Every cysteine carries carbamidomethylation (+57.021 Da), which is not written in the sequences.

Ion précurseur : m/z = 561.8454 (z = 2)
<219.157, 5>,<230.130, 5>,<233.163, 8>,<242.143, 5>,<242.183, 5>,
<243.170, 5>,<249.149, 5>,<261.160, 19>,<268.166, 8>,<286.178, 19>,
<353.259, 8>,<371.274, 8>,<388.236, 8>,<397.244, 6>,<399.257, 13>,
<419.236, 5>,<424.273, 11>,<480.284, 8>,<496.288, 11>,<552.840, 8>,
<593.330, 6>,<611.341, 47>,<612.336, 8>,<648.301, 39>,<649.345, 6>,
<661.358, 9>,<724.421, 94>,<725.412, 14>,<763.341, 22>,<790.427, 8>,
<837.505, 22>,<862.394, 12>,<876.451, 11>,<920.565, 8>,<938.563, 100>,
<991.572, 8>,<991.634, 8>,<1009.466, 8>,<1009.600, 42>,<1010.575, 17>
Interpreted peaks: 611.341 y5, 724.421 y6 +I, 837.505 y7 +L, 938.563 y8 +T, 1009.600 y9 +A, 286.178 b3 +IAT, 399.257 b4 +L, 243.170 y2-NH3, 593.330 y5-H2O, 991.572 y9-H2O, 496.288 y9-H2O^2, 268.166 b3-H2O, 552.840 precursor-H2O^2
Peptide matches:
1. IATLISTYLK, probability 99%
Modified residues: none
Molecular formula: C53H91N11O15
Monoisotopic mass: 1121.6696 Da
Precursor mass error: +5.9 ppm
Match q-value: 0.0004
Measured neutral mass: 1121.676 Da
Order not shown by the fragments: S6-K10

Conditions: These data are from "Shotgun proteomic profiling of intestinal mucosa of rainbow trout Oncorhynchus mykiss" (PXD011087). Organism of origin: Oncorhynchus mykiss. The digestion used trypsin. The instrument was TripleTOF 5600.